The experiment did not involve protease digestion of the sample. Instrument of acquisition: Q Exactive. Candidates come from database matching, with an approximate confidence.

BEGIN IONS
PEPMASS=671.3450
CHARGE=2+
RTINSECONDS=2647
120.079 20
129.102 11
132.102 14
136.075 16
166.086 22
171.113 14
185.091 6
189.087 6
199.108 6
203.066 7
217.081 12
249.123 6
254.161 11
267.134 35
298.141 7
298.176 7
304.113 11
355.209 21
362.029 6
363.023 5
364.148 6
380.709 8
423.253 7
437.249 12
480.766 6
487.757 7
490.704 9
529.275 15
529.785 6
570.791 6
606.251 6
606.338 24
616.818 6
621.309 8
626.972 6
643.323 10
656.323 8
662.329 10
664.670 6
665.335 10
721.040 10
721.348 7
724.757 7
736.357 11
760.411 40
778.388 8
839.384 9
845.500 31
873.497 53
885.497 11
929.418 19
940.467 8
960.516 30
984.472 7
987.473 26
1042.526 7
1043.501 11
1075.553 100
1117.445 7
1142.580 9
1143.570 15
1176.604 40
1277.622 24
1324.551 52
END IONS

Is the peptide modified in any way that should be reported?
The answer is no.

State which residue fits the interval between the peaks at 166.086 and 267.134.
The gap comes to 101.048. The residue that fits is threonine (T), residue mass 101.048.

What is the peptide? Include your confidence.
TPRPPGPGLSDTF [99%]

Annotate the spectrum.
1075.553: b11, 873.497: b9, 760.411: b8, 1176.604: b12, 267.134: y2, 845.500: a9, 960.516: b10, 987.473: y10, 606.338: b6, 166.086: y1, 355.209: b3, 120.079: immonium F, 529.275: b11-H2O++, 1143.570: y11, 171.113: a2, 217.081: internal DT, 437.249: b9++, 254.161: internal PR, 304.113: internal SDT, 736.357: y7, 662.329: precursor-H2O++, 380.709: b8++, 203.066: internal SD, 364.148: y3-H2O, 249.123: y2-H2O, 480.766: b10++, 189.087: internal DT-CO, 199.108: b2

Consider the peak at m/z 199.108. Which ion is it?
You are looking at b2 at m/z 199.108, which corresponds to the first 2 residues (TP), charge 1+.

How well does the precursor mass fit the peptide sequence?
Against the calculated m/z of 671.3435, the error is +2.2 ppm.

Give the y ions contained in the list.
y1, y2, y7, y10 and y11.

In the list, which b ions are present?
b2, b3, b6, b8, b9, b10, b11 and b12.